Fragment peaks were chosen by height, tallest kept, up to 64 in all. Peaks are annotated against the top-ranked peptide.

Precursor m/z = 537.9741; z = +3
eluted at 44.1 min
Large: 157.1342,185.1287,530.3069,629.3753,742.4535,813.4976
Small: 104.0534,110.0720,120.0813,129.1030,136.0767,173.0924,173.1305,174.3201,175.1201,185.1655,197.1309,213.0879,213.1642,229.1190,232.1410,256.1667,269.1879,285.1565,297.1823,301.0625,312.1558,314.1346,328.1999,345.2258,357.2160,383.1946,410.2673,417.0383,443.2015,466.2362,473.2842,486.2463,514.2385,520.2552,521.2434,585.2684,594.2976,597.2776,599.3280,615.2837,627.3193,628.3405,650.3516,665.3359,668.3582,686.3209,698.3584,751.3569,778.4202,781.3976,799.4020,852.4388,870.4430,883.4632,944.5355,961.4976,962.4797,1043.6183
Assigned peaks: 530.31 -> y5; 629.38 -> y6; 157.13 -> a2; 813.50 -> y8; 742.45 -> y7; 185.13 -> b2; 312.16 -> internal PDV; 944.54 -> y9; 213.09 -> internal PD; 104.05 -> imm. M; 852.44 -> b9-H2O; 345.23 -> y3; 514.24 -> internal PDVMA; 628.34 -> y12^2; 870.44 -> b9; 668.36 -> b7; 473.28 -> y4; 175.12 -> y1; 232.14 -> y2; 799.40 -> b8; 650.35 -> b7-H2O; 357.22 -> b4; 627.32 -> internal PDVMAL; 256.17 -> b3; 781.40 -> b8-H2O; 328.20 -> y3-NH3; 1043.62 -> y10; 173.09 -> internal AT; 314.13 -> internal TPD; 285.16 -> internal VGQ
Possible sequences:
1) AIATPDVMALVGQIGR, probability 0.99
Modifications: none
Precursor mass error: +11.8 ppm
From protein: Large ribosomal subunit protein uL1 (rplA, Q727D0)
Species: Nitratidesulfovibrio vulgaris
Precursor neutral mass: 1610.900 Da
Order not shown by the fragments: A1-I2, P5-D6

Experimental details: Organisms in this study: Nitratidesulfovibrio vulgaris str. Hildenborough and Methanococcus maripaludis S2. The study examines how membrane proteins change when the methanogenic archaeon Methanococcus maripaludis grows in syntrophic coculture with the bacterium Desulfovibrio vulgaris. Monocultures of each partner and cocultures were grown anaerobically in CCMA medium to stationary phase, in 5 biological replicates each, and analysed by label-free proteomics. Recorded for this sample: material: whole cells; medium: CCMA medium, anaerobic, 37 °C; time: stationary phase. Proteolysis: trypsin. The instrument in this experiment was Orbitrap Exploris 480; ions were fragmented by HCD.